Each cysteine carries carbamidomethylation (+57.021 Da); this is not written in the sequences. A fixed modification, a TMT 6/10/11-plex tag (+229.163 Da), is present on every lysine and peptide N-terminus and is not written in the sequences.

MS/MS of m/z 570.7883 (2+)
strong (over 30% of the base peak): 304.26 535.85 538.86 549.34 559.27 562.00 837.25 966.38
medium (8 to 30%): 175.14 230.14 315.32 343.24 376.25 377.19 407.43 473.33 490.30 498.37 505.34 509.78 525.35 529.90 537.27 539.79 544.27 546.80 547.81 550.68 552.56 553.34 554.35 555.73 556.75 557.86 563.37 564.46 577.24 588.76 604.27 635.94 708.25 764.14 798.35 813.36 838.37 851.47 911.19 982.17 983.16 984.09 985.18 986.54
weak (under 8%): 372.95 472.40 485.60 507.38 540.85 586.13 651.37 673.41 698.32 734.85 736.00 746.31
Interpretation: LFNCSDR
ID confidence: 99%
Precursor error: +2.1 ppm; From protein: DNA-directed RNA polymerase I subunit RPA2 (POLR1B, Q9H9Y6); Residues: 1058-1064; Observed mass: 1139.562 Da; Residues the ladder does not order: none
Marked peaks: [(175.14, "y1"), (315.32, "a1"), (343.24, "b1"), (377.19, "y3"), (472.40, "b2-H2O"), (490.30, "b2"), (537.27, "y4"), (562.00, "precursor-H2O 2+"), (604.27, "b3"), (651.37, "y5"), (746.31, "b4-H2O"), (798.35, "y6"), (851.47, "b5"), (966.38, "b6")]

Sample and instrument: In terms of species, the sample is from Homo sapiens. The sample: run type: fraction series; material: hiPSC-derived pancreatic endocrine cells and adult pancreatic islets (mixed in TMT pool); extract: basic pH reversed-phase peptide fraction. The digest was prepared with trypsin. The peptide ions were fragmented by CID; the mass spectrometer was Orbitrap Fusion. Low-resolution MS/MS; allow 0.5 m/z on fragment masses.